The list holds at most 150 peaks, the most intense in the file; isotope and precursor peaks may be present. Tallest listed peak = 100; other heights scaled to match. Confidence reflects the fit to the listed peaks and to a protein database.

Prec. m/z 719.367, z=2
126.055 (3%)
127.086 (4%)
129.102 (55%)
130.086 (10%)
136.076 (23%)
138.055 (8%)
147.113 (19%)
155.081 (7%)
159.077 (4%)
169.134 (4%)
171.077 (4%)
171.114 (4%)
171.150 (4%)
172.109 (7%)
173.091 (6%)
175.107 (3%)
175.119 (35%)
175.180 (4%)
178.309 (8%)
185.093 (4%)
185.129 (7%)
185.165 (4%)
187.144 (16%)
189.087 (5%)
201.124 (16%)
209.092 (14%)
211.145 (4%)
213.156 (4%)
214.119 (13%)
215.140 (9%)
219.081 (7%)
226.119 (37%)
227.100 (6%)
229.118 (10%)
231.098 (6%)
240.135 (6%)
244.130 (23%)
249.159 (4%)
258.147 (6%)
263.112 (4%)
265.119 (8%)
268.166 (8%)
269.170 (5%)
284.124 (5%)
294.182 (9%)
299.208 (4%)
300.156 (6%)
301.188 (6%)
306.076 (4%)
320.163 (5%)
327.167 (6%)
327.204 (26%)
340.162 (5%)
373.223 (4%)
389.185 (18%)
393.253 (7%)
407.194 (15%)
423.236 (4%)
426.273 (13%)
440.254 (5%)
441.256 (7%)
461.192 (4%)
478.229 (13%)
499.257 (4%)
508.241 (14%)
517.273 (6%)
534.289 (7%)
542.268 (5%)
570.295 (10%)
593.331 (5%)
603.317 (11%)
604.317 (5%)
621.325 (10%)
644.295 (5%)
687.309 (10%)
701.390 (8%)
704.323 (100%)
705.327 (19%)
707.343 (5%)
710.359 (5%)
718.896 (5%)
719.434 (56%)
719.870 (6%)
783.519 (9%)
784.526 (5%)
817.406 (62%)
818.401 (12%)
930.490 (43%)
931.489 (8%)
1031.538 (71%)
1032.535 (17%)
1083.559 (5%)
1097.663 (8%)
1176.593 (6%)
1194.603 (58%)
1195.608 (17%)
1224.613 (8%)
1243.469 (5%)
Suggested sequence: DKYTILPESTDR
Assignment confidence: 99%
Modified residues: none
Formula: C62H100N16O23
Theoretical neutral mass: 1436.7147 Da
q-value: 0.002
Stretches of unproven order: D1-K2, P7-E8, S9-D11
Interpreted peaks: 175.119 -> y1; 478.229 -> y4; 704.323 -> y6; 817.406 -> y7; 930.490 -> y8; 1031.538 -> y9; 1194.603 -> y10; 244.130 -> b2; 407.194 -> b3; 508.241 -> b4; 621.325 -> b5; 1176.593 -> y10-H2O; 226.119 -> b2-H2O; 227.100 -> b2-NH3; 389.185 -> b3-H2O; 603.317 -> b5-H2O; 593.331 -> a5; 710.359 -> p-H2O++; 171.077 -> internal ST-H2O; 187.144 -> internal TI-CO; 189.087 -> internal ST; 211.145 -> internal LP; 215.140 -> internal TI; 265.119 -> internal YT; 136.076 -> imm(Y); 604.317 -> b5-H2O iso1; 705.327 -> y6 iso1; 931.489 -> y8 iso1; 1032.535 -> y9 iso1; 1195.608 -> y10 iso1

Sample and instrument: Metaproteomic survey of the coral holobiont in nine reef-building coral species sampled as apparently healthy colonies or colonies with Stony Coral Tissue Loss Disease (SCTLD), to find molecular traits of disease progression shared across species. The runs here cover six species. Sample details: organism: Pseudodiploria clivosa; material: coral nubbin (tissue with skeleton). Cleavage enzyme: trypsin. Spectrometer: Orbitrap Fusion Lumos.